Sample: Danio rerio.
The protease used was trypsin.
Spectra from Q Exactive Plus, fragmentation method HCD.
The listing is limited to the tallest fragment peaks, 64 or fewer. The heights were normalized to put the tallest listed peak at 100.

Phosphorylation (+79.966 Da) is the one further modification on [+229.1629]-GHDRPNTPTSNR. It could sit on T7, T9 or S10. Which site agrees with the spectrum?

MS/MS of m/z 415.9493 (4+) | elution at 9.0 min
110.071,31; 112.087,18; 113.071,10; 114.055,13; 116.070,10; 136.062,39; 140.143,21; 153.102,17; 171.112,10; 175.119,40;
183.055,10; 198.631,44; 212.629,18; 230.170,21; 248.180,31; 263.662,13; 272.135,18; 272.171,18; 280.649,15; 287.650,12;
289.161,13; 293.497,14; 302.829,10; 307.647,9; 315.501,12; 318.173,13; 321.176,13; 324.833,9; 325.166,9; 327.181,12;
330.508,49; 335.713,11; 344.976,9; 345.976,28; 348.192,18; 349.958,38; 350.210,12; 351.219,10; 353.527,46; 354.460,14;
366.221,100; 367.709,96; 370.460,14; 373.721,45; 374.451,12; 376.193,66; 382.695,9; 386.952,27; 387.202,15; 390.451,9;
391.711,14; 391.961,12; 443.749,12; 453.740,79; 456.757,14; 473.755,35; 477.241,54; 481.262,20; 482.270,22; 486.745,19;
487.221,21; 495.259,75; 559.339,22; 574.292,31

The site that agrees with y5++ at 287.650, y4 at 477.241 and y5 at 574.292 is T7 and not T9. The signal assigned to y3 at 376.193, y4 at 477.241 and y5 at 574.292 is compatible with T7 and not with S10. Modified at T7: [+229.1629]-GHDRPNT[+79.9663]PTSNR.

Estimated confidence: 0.99
Peak annotations:
110.071 → H immonium
112.087 → R-NH3 immonium
175.119 → y1
212.629 → b2++
230.170 → intact tag
272.135 → y2-NH3
287.650 → y5++
289.161 → y2
302.829 → b6+++
348.192 → b4++
376.193 → y3
453.740 → b6++
477.241 → y4
495.259 → b7-H3PO4++
574.292 → y5